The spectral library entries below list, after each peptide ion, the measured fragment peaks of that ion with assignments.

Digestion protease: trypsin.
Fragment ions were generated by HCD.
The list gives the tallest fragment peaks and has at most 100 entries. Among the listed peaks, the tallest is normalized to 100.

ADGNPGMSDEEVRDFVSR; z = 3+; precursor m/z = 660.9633
[110.072, 37]
[112.087, 2] R-NH3 immonium
[113.071, 2]
[120.082, 3] F immonium
[127.051, 7]
[127.087, 2] int PG-CO
[129.103, 8]
[130.087, 3]
[136.077, 4]
[141.066, 12]
[144.078, 3] int GN-CO
[147.114, 7]
[155.082, 8] int PG
[159.077, 6] a2
[166.099, 3]
[172.073, 5] int GN
[173.057, 2] int DG
[175.120, 9] y1
[187.072, 16] b2
[195.088, 4]
[198.088, 2]
[211.120, 4]
[216.138, 2]
[226.084, 2] b3-H2O
[226.468, 2]
[227.176, 2]
[234.146, 7]
[239.069, 5]
[239.115, 15]
[242.078, 2]
[244.093, 7] b3
[245.125, 2] y2-NH3
[269.089, 2]
[269.125, 2] int GNP
[286.124, 2] int PGM
[287.101, 3] int DGN
[290.163, 2]
[295.104, 12]
[308.174, 2]
[309.120, 2]
[313.115, 10]
[330.143, 2] a4
[340.126, 4] b4-H2O
[347.228, 3]
[352.200, 3]
[358.139, 5] b4
[394.127, 2]
[438.167, 2] b5-NH3
[439.746, 7] y7^2+
[447.275, 2]
[462.258, 4]
[465.284, 5]
[488.184, 2] int PGMSD
[495.187, 4] b6-NH3
[504.271, 3] y8^2+
[507.211, 2]
[508.290, 12] y4
[541.921, 18]
[559.790, 2] y9-H2O^2+
[568.589, 2]
[568.792, 20] y9^2+
[568.920, 4]
[577.286, 3]
[578.371, 3]
[623.318, 3] y5
[626.304, 6] y10^2+
[631.941, 2]
[632.275, 2]
[650.355, 9]
[650.853, 11]
[655.296, 2] precursor-NH3^3+
[659.353, 6]
[669.822, 20] y11^2+
[735.342, 15] y12^2+
[740.352, 4]
[741.338, 2]
[762.395, 3] y6-NH3
[763.851, 36] y13^2+
[803.363, 5]
[803.873, 9] y14-NH3^2+
[812.378, 100] y14^2+
[813.563, 2]
[835.402, 2]
[853.422, 4]
[854.437, 2]
[869.400, 2] y15^2+
[897.909, 6] y16^2+
[953.476, 3]
[955.440, 2]
[960.910, 2]
[966.513, 4]
[971.486, 3]
[1079.612, 6]
[1080.602, 4]
[1116.470, 4]
[1117.458, 2]
[1180.671, 5]
[1181.651, 4]
[1190.628, 3]
[1321.600, 2] y11-NH3
Reliability: very strong, 99%

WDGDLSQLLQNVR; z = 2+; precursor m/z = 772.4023
[110.072, 6]
[120.081, 52]
[129.103, 16]
[130.066, 36]
[130.087, 4]
[132.082, 10]
[136.076, 7]
[143.119, 8]
[147.113, 9]
[159.093, 100] W immonium
[170.061, 16]
[171.114, 7]
[175.089, 3]
[175.120, 21] y1
[183.116, 3]
[183.150, 41]
[187.088, 3]
[197.130, 4]
[201.124, 14]
[202.087, 7]
[211.145, 25]
[212.104, 4]
[214.099, 4]
[215.140, 7]
[216.099, 5]
[217.099, 13]
[225.125, 6]
[226.471, 4]
[229.120, 6]
[234.125, 5]
[242.152, 4]
[245.094, 7]
[262.119, 34]
[274.119, 5] a2
[274.189, 6] y2
[282.184, 5]
[285.088, 19]
[288.084, 10] int DGD
[302.117, 11] b2
[302.155, 3]
[314.113, 4]
[325.190, 3]
[329.186, 5] int LSQ
[333.193, 4]
[342.111, 7]
[359.174, 5]
[360.226, 11]
[373.175, 4] int GDLS
[388.233, 10] y3
[397.226, 7]
[401.172, 5] int DGDL
[414.235, 4]
[429.145, 14]
[439.128, 3]
[444.266, 5]
[455.233, 4]
[457.138, 34]
[473.309, 16]
[474.164, 10] b4
[499.267, 3] y4-NH3
[503.295, 14]
[511.268, 3]
[516.292, 26] y4
[528.296, 3]
[542.233, 4]
[559.254, 4] a5
[570.220, 3]
[572.380, 7]
[587.249, 3] b5
[618.315, 4]
[629.375, 40] y5
[641.317, 3]
[641.882, 10]
[685.464, 5]
[700.356, 3]
[742.459, 36] y6
[755.330, 3]
[788.428, 9]
[810.412, 3]
[853.497, 7] y7-NH3
[870.524, 28] y7
[886.545, 29]
[916.493, 3]
[940.535, 7] y8-NH3
[941.521, 4]
[957.552, 78] y8
[967.503, 3]
[985.513, 20]
[986.505, 9]
[1038.500, 4]
[1054.606, 3]
[1055.600, 3]
[1070.638, 22] y9
[1072.623, 45]
[1185.693, 15]
[1187.685, 3]
[1242.690, 31] y11
[1282.769, 11]
[1283.754, 11]
[1357.705, 27] y12
Reliability: strong, 90%

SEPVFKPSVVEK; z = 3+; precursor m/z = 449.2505
[110.072, 42]
[115.087, 3]
[120.081, 25] F immonium
[126.056, 10]
[127.051, 12]
[129.103, 64] y1-H2O
[130.087, 25] y1-NH3
[136.076, 13]
[143.119, 17]
[144.078, 24]
[147.113, 46] y1
[154.050, 10]
[155.046, 3]
[157.098, 3]
[158.093, 3]
[169.134, 25]
[171.077, 10]
[171.113, 7]
[172.073, 60]
[175.120, 15]
[181.097, 9]
[189.088, 31] a2
[197.129, 15]
[199.181, 7]
[201.125, 3]
[209.094, 4]
[211.109, 5]
[215.140, 12]
[217.082, 13] b2
[217.135, 6]
[218.150, 4]
[219.150, 3]
[223.109, 16]
[226.120, 10]
[227.176, 4]
[228.135, 12]
[239.151, 6]
[240.135, 23]
[243.135, 24]
[244.167, 4]
[251.104, 15]
[253.130, 4]
[257.162, 19]
[258.145, 29] y2-H2O
[267.147, 6]
[268.130, 13]
[275.172, 25]
[285.158, 36]
[286.157, 4]
[294.182, 9]
[296.152, 5]
[308.688, 6]
[322.190, 6]
[324.148, 4]
[329.681, 3]
[339.209, 5]
[342.132, 3]
[342.205, 8]
[356.221, 5]
[374.242, 33]
[375.235, 6]
[377.228, 7] y10^3+
[381.217, 3]
[383.230, 4]
[391.236, 6]
[398.735, 3]
[413.248, 5]
[418.204, 3]
[421.691, 4]
[423.228, 3]
[425.228, 3]
[427.204, 3]
[431.213, 4]
[433.226, 3]
[433.741, 7]
[441.757, 4]
[451.228, 28]
[451.707, 6]
[459.219, 4]
[470.265, 5]
[485.275, 15]
[486.271, 4] b9^2+
[487.212, 4]
[493.235, 3]
[503.284, 45]
[504.295, 8]
[512.290, 5]
[565.332, 5] y10^2+
[595.269, 5]
[599.345, 6]
[616.369, 100]
[626.366, 3]
[640.367, 4] y6-H2O
[658.376, 27] y6
[726.307, 8]
[729.452, 16]
[786.476, 25] y7
[795.478, 6]
[796.462, 23]
[933.549, 10] y8
Reliability: very strong, 99%

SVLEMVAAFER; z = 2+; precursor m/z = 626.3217
[110.072, 41]
[120.081, 75] F immonium
[129.066, 7]
[129.103, 45]
[130.066, 10]
[130.087, 17]
[132.103, 6]
[136.076, 77]
[143.119, 9]
[144.081, 8]
[147.113, 30]
[149.072, 19]
[157.134, 6]
[158.094, 9] y1-NH3
[159.094, 17]
[159.114, 100] a2
[169.098, 7] b2-H2O
[171.114, 6]
[173.129, 8]
[175.120, 41] y1
[183.114, 9]
[183.150, 39]
[185.093, 9]
[185.129, 9]
[185.166, 8]
[187.108, 73] b2
[197.129, 14]
[199.181, 12]
[200.141, 9]
[201.124, 17]
[203.122, 7]
[204.135, 6]
[211.146, 31]
[213.087, 6]
[215.140, 38]
[216.100, 8]
[218.101, 8]
[221.130, 18]
[225.125, 15]
[226.452, 9]
[227.176, 7]
[228.135, 15]
[229.120, 12]
[243.135, 56]
[246.184, 6]
[249.128, 6]
[249.161, 28]
[251.115, 18]
[253.094, 7]
[254.152, 9]
[261.091, 6]
[276.168, 22]
[277.159, 11]
[282.147, 7]
[282.183, 15] b3-H2O
[290.134, 10]
[300.156, 11]
[300.194, 18] b3
[326.173, 17]
[347.175, 7]
[353.221, 11]
[364.204, 7]
[374.178, 9] int LEM
[381.254, 6]
[384.136, 7]
[390.213, 7]
[429.237, 10] b4
[451.233, 15] y3
[463.248, 7]
[504.757, 9]
[522.265, 21] y4
[523.276, 10]
[553.284, 10]
[566.258, 32]
[567.269, 9]
[578.284, 11]
[593.306, 61] y5
[612.306, 8]
[649.317, 22]
[651.352, 7]
[679.349, 27]
[692.375, 62] y6
[723.386, 9]
[762.405, 13]
[765.428, 10]
[778.414, 11]
[823.417, 72] y7
[828.428, 7]
[856.408, 7]
[892.462, 13]
[933.530, 8]
[934.501, 11]
[952.461, 51] y8
[975.565, 8]
[976.491, 10]
[977.472, 8]
[1003.507, 7]
[1065.541, 53] y9
[1138.579, 7]
[1237.651, 7]
Reliability: very strong, 99%